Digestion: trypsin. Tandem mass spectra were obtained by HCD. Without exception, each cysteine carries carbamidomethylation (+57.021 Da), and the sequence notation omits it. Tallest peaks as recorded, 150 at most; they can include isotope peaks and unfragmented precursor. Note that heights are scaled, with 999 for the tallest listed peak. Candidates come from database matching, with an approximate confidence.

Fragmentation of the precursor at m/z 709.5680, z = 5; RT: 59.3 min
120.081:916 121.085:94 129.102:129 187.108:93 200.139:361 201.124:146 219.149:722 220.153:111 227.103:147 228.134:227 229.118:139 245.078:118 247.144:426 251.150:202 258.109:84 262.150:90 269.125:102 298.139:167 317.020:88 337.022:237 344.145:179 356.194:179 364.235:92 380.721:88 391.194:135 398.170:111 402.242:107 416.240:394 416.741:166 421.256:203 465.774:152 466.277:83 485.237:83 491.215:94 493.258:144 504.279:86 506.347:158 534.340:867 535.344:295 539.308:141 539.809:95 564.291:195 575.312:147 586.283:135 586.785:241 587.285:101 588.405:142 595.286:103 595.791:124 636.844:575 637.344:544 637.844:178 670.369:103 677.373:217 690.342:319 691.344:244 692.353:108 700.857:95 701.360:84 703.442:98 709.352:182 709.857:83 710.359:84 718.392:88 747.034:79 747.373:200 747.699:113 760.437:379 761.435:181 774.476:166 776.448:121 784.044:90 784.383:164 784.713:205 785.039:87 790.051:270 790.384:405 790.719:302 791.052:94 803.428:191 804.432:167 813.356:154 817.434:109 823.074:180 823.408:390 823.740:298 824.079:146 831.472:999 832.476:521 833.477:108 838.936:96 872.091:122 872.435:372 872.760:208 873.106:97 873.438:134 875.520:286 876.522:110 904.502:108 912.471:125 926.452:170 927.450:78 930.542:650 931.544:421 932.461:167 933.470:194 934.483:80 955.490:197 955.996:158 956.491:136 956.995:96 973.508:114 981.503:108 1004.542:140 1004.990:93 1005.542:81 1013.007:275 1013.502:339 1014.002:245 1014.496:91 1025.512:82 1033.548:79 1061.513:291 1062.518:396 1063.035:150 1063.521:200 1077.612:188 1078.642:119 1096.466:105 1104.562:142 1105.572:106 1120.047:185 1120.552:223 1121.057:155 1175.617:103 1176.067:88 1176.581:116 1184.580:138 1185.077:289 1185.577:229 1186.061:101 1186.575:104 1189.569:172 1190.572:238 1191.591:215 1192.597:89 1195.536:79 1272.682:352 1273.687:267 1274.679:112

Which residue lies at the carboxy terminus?
K, lysine.

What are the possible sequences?
LHLGIPEAVFVEDVDSFM(+15.99)KQPGNETADTVLKK
Chance of being right: 99%

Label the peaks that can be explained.
120.08 F immonium | 121.09 F immonium isotope | 129.10 y1-H2O | 201.12 internal TV | 219.15 internal VF-CO | 220.15 internal VF-CO isotope | 227.10 internal PE | 229.12 internal VE | 245.08 internal ED | 247.14 internal VF | 251.15 b2 | 269.13 internal PGN | 298.14 internal PEA | 344.15 internal VED | 364.24 b3 | 380.72 b7(2+) | 398.17 internal PGNE | 416.24 b8(2+) | 416.74 b8(2+) isotope | 421.26 b4 | 465.77 b9(2+) | 466.28 b9(2+) isotope | 491.22 internal FVED | 506.35 a5 | 534.34 b5 | 535.34 b5 isotope | 539.31 b10(2+) | 539.81 b10(2+) isotope | 588.41 y5 | 636.84 y12(2+) | 637.34 y12(2+) isotope | 637.84 y12(2+) 2nd isotope | 703.44 y6 | 747.03 y20(3+) | 747.37 y20(3+) isotope | 760.44 b7 | 761.44 b7 isotope | 774.48 y7 | 790.05 y21(3+) | 790.38 y21(3+) isotope | 790.72 y21(3+) 2nd isotope | 791.05 y21(3+) 3rd isotope | 823.07 y22(3+) | 823.41 y22(3+) isotope | 823.74 y22(3+) 2nd isotope | 824.08 y22(3+) 3rd isotope | 831.47 b8 | 832.48 b8 isotope | 833.48 b8 2nd isotope | 872.09 y23(3+) | 875.52 y8 | 876.52 y8 isotope | 930.54 b9 | 931.54 b9 isotope | 955.49 y17(2+) | 956.00 y17(2+) isotope | 956.49 y17(2+) 2nd isotope | 957.00 y17(2+) 3rd isotope | 1013.01 y18(2+) | 1013.50 y18(2+) isotope | 1014.00 y18(2+) 2nd isotope | 1014.50 y18(2+) 3rd isotope | 1077.61 b10 | 1120.05 y20(2+) | 1120.55 y20(2+) isotope | 1121.06 y20(2+) 2nd isotope | 1175.62 y11 | 1176.07 y21-NH3(2+) | 1184.58 y21(2+) | 1185.08 y21(2+) isotope | 1185.58 y21(2+) 2nd isotope | 1272.68 y12 | 1273.69 y12 isotope | 1274.68 y12 2nd isotope

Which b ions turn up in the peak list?
b2, b3, b4, b5, b7, b8, b9 and b10.

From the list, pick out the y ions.
y5, y6, y7, y8, y11, y12, y17, y18, y20, y21, y22 and y23.

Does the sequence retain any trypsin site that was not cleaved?
Yes; the enzyme missed 2, after K19 and K31.

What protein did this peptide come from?
Prefoldin subunit 3 (VBP1, P61758), residues 21 to 52.